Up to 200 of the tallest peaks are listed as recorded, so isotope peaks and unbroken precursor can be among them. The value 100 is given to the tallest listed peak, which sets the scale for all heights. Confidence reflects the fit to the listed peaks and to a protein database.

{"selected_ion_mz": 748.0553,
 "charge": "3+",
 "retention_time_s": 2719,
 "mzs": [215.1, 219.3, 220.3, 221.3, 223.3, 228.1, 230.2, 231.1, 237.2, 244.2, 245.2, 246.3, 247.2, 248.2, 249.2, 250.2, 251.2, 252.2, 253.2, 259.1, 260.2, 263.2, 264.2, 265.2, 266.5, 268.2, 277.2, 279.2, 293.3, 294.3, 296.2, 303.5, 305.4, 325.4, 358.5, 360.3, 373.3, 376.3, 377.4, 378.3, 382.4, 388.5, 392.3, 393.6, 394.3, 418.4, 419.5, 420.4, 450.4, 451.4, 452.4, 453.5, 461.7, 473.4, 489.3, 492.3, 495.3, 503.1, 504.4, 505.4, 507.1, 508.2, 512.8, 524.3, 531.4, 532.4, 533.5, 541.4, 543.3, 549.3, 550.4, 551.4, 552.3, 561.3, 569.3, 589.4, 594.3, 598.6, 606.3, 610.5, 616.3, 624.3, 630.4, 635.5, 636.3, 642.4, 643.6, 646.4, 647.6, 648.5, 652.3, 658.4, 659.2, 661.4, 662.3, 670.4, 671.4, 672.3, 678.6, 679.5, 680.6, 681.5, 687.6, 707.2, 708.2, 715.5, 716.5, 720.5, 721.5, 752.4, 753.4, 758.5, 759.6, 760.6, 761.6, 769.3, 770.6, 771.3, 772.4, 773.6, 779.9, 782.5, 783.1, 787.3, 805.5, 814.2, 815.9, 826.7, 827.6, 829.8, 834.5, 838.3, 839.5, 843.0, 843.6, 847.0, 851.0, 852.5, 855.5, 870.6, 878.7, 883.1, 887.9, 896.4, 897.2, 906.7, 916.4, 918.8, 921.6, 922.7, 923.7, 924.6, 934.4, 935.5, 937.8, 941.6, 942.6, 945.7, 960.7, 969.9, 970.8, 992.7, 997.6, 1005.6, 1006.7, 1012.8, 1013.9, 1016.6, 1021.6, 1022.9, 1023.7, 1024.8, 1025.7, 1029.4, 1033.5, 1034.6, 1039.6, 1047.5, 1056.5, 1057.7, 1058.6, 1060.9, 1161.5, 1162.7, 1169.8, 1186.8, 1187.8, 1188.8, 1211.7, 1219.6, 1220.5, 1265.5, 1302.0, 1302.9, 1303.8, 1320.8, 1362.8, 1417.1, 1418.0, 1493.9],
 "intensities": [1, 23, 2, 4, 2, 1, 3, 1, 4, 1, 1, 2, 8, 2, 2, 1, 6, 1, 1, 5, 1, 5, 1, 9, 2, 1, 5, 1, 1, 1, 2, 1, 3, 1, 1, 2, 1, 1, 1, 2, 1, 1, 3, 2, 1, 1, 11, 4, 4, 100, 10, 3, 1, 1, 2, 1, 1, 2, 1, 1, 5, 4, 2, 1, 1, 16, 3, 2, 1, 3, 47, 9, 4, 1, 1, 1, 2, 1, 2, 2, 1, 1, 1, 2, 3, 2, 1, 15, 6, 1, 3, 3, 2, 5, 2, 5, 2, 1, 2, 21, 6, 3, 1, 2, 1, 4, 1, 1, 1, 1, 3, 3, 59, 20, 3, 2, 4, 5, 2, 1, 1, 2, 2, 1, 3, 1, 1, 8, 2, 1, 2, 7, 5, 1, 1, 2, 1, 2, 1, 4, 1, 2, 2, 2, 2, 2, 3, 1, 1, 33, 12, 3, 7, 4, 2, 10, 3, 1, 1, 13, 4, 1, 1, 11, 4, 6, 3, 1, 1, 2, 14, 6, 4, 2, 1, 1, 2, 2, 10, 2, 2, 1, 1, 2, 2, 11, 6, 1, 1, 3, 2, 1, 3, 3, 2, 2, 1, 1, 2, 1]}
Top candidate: [+304.2054]-NINIYTYDDM[+15.9949]EVK[+304.2054], 0.99
Mods: an iTRAQ 8-plex tag on the N-terminus, oxidation on M10 and an iTRAQ 8-plex tag on K13; Chemical formula: C85[13C]14H156N22[15N]2O32S; Monoisotopic mass: 2241.1449 Da; Precursor mass error: -0.4 ppm; Observed mass: 2241.144 Da
Labelled peaks:
- 419.5: b1
- 420.4: b1 13C
- 451.4: y1
- 452.4: y1 13C
- 532.4: b2
- 550.4: y2
- 551.4: y2 13C
- 646.4: b3
- 647.6: b3 13C
- 679.5: y3
- 680.6: y3 13C
- 759.6: b4
- 760.6: b4 13C
- 826.7: y4
- 827.6: y4 13C
- 922.7: b5
- 923.7: b5 13C
- 941.6: y5
- 942.6: y5 13C
- 1005.6: b6-H2O
- 1006.7: b6-H2O 13C
- 1023.7: b6
- 1024.8: b6 13C
- 1056.5: y6
- 1057.7: y6 13C
- 1186.8: b7
- 1187.8: b7 13C

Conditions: Species of origin: Rattus rattus. Proteins digested, iTRAQ 8-plex labelled, pooled, fractionated by liquid chromatography (fractions each run separately), analysed by LC-MS/MS on LTQ Orbitrap Velos. Sample details: material: INS-1E insulinoma cells; strain: INS-1E. For digestion, trypsin was used. Fragmentation by CID; spectra measured on LTQ Orbitrap Velos. Expect fragment mass errors of up to 0.5 m/z.